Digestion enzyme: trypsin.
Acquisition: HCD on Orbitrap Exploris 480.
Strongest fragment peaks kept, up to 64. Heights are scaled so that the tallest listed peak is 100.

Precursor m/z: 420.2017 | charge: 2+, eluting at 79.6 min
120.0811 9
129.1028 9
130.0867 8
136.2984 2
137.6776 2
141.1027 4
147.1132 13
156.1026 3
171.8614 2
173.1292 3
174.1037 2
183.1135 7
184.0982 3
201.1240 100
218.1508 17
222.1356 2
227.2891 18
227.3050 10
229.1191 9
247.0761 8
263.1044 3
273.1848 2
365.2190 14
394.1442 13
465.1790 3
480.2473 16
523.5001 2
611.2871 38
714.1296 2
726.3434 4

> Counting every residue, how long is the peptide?
7 residues.

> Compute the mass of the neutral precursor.
A neutral mass of 838.389 Da follows from (m/z − 1.00728) × 2.

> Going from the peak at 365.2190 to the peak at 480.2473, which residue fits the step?
The observed gap, 115.0283, agrees with the residue mass of aspartate (D), 115.0269.

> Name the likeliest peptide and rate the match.
DLMDFAK (prob. 0.99)

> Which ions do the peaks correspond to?
120.0811 = Imm-F; 129.1028 = y1-H2O; 130.0867 = y1-NH3; 147.1132 = y1; 201.1240 = a2; 218.1508 = y2; 229.1191 = b2; 247.0761 = int MD; 263.1044 = int DF; 365.2190 = y3; 394.1442 = int MDF; 465.1790 = int MDFA; 480.2473 = y4; 611.2871 = y5

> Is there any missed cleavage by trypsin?
There are none.

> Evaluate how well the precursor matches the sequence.
The m/z calculates to 420.2020, so the error is -0.8 ppm.